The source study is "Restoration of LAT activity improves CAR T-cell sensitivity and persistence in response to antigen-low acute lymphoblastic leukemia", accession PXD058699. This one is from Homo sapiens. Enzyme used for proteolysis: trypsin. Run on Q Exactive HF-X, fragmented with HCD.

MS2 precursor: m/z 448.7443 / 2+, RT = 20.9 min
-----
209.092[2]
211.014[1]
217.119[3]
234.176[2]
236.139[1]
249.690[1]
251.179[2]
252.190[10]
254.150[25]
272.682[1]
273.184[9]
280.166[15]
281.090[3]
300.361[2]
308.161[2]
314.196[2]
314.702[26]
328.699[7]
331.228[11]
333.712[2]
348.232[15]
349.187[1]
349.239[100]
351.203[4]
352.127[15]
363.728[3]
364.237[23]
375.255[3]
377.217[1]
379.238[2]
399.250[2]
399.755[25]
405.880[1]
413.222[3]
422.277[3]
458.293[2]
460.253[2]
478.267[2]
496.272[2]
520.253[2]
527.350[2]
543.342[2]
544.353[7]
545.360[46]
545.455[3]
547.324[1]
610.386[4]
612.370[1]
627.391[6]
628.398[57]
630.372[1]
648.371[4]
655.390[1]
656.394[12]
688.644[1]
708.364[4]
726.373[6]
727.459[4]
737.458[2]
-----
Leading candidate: AVT[Phospho]PVPTK[Label:2H(4)]
Posterior probability: 0.99
Molecular formula: C37H62[2H]4N9O14P; Precursor error: +2.5 ppm; Matched intensity: 73%; Cleavages seen: 4 of 7; From protein: La-related protein 1 (LARP1, Q6PKG0); Residues: 524-531; Organism: Homo sapiens; Precursor neutral mass: 895.474 Da; Order not shown by the fragments: P4-V5, P6-K8
Annotation: 349.239 (y3), 545.360 (y5), 273.184 (y5²⁺), 726.373 (y6), 413.222 (y7²⁺), 352.127 (b3), 234.176 (y2-H2O), 331.228 (y3-H2O), 527.350 (y5-H2O), 628.398 (y6-H3PO4), 708.364 (y6-H2O), 314.702 (y6-H3PO4²⁺), 727.459 (y7-H3PO4), 364.237 (y7-H3PO4²⁺), 254.150 (b3-H3PO4), 351.203 (b4-H3PO4), 547.324 (b6-H3PO4), 648.371 (b7-H3PO4), 399.755 (parent-H3PO4²⁺), 281.090 (internal-VT[Phospho])